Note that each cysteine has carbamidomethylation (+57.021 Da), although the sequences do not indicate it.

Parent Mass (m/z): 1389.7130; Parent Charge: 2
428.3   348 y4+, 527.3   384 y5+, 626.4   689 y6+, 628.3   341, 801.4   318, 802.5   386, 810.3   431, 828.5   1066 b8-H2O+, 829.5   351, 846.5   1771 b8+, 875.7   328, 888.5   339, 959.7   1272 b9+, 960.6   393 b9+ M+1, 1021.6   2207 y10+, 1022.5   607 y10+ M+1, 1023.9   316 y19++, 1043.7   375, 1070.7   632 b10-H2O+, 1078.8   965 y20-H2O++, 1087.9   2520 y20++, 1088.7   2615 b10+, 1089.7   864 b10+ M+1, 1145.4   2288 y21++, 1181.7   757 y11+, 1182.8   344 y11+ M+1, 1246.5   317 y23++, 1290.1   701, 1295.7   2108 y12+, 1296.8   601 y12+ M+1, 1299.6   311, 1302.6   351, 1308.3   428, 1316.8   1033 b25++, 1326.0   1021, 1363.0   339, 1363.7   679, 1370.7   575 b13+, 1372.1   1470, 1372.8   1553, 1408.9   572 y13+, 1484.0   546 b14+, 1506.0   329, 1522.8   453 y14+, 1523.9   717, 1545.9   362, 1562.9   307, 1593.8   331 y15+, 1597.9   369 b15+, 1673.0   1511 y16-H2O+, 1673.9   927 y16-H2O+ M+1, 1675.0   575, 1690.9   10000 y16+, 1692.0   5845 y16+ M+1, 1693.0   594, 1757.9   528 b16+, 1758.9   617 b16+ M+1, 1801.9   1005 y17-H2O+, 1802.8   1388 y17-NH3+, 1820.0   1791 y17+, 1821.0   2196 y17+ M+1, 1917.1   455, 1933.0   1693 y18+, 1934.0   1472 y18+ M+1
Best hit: SLSSDDKIIEPANINCPGQIVVSGHK
Conf.: very strong
Modified residues: only the fixed ones | Calculated mass: 2777.4018 Da | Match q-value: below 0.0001 | Neutral mass: 2777.411 Da | Order not fixed by the main ion series: S1-S3, S4-D5, P17-I20, S23-H25

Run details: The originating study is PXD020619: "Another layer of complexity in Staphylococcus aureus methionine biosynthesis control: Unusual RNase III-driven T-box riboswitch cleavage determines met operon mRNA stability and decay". The analysed material came from Staphylococcus aureus subsp. aureus str. Newman. The sample: strain: Newman; material: cells; medium: chemically defined medium without methionine; treatment: methionine addition after methionine deprivation; dose: 10 mM methionine; time: 60 min after methionine addition; method: Orbitrap Elite, label-free. The protein sample was treated with trypsin for digestion. Fragmentation type: CID. Fragment m/z values are accurate only to about 0.5.